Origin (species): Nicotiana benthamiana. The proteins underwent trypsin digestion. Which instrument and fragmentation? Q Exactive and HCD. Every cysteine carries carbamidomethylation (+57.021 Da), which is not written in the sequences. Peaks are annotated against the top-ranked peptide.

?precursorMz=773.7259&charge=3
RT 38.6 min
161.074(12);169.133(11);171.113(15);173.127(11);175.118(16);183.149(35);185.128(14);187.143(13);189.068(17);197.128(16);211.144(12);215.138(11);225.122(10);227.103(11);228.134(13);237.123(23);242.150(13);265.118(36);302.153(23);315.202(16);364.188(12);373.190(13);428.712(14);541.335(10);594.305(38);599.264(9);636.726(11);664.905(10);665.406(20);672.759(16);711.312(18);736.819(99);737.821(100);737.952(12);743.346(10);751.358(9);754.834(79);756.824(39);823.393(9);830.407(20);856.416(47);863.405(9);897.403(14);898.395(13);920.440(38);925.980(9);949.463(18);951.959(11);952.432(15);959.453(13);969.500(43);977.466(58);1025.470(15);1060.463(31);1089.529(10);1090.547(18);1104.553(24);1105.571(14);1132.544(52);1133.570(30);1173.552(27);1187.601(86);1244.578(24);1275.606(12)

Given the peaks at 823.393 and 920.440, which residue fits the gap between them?
Gap: 97.047 | Match: proline (P) | Residue mass: 97.053

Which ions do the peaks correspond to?
175.118 y1 +R
823.393 y6
920.440 y7 +P
977.466 y8 +G
1090.547 y9 +L
1187.601 y10 +P
594.305 y10 2+
171.113 b2 +LG
364.188 b7 2+
856.416 b8 +E
428.712 b8 2+
969.500 b9 +I
1132.544 b10 +Y
959.453 y8-H2O

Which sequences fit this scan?
LGRN(deam)GVEEIYPLGPLNEYER - 0.90